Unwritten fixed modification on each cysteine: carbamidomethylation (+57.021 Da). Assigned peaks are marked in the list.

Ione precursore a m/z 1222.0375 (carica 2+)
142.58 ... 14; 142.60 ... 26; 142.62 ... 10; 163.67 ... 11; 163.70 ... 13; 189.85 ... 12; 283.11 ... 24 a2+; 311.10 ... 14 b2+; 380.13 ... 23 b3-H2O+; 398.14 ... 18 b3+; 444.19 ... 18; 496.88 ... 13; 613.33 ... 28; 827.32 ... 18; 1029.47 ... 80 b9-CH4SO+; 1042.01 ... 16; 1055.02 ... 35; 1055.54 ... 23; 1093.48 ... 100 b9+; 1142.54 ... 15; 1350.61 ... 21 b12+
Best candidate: M(+15.99)YSINGYTFGSLPGLSM(+15.99)CAADR
Confidence: 60%
Lower-ranked matches: something unlisted, 40%
Observed mass: 2442.060 Da

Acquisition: Enzymatic digestion was performed using trypsin. Fragmentation: HCD; instrument: Orbitrap Fusion.